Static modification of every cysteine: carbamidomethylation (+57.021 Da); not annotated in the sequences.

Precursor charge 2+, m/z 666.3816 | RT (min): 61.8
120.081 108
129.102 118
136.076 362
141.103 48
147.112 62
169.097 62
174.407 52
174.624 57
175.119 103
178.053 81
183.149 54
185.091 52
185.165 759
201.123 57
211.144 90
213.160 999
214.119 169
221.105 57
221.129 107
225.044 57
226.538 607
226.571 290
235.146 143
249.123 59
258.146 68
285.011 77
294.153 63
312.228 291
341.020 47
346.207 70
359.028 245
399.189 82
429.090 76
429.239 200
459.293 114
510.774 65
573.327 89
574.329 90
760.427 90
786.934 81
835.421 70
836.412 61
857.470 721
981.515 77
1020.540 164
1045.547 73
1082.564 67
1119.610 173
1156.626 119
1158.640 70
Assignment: LVVYPSVDLAQK
Estimated probability: 0.99
Lower-ranked matches: -
Mods: none | Formula: C62H102N14O18 | Share of listed intensity explained: 57% | Cleavages seen: 8 of 11 | Protein match: phosphatidylserine decarboxylase (FOMPIDRAFT_140862, S8F1Y4) | Residues whose order the peaks leave open: L1-V2, S6-V7, A10-Q11
Assignments:
  213.16 b2
  185.17 a2
  857.47 y8
  136.08 immonium Y
  312.23 b3
  429.24 y8 2+
  1119.61 y10
  1020.54 y9
  129.10 y1-H2O
  459.29 y4
  760.43 y7
  574.33 y5
  399.19 int. PSVD
  346.21 y3
  258.15 y2-NH3
  510.77 y9 2+
  147.11 y1
  185.09 int. PS

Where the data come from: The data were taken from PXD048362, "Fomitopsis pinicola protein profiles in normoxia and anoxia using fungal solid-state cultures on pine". Taxonomy: Fomitopsis pinicola. Protease for the digest: trypsin. MS instrument: Orbitrap Exploris 480.